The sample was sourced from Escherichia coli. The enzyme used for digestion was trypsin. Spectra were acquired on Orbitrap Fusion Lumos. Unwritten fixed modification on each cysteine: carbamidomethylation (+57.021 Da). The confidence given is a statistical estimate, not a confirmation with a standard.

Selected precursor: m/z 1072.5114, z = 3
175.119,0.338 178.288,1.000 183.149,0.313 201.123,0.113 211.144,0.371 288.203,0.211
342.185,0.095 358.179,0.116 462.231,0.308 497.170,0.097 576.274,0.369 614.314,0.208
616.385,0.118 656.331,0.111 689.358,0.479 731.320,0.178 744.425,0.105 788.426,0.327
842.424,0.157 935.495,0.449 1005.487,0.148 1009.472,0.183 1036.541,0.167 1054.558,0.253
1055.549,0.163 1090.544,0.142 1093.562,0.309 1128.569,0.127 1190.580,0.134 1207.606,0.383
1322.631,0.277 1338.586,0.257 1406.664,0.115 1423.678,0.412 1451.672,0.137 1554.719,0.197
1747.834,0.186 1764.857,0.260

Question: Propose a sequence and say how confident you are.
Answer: DIKEQEVYM[+15.9949]GEIPLMTDNGTFVINGTER
Estimated confidence: 99%

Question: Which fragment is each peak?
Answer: y1 = 175.12 | y4 = 462.23 | y5 = 576.27 | y6 = 689.36 | y7 = 788.43 | y8 = 935.50 | y9 = 1036.54 | y10 = 1093.56 | y11 = 1207.61 | y12 = 1322.63 | y13 = 1423.68 | y14 = 1554.72 | y16 = 1764.86 | b5 = 614.31 | b7 = 842.42 | b8 = 1005.49 | b11 = 1338.59 | b12 = 1451.67 | y11-NH3 = 1190.58 | y13-NH3 = 1406.66 | y16-NH3 = 1747.83 | a2 = 201.12 | internal-IP-CO = 183.15 | internal-IP = 211.14 | internal-PLM = 342.19 | internal-YM[+15.9949]GE = 497.17

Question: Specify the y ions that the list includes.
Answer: y1, y4, y5, y6, y7, y8, y9, y10, y11, y12, y13, y14 and y16.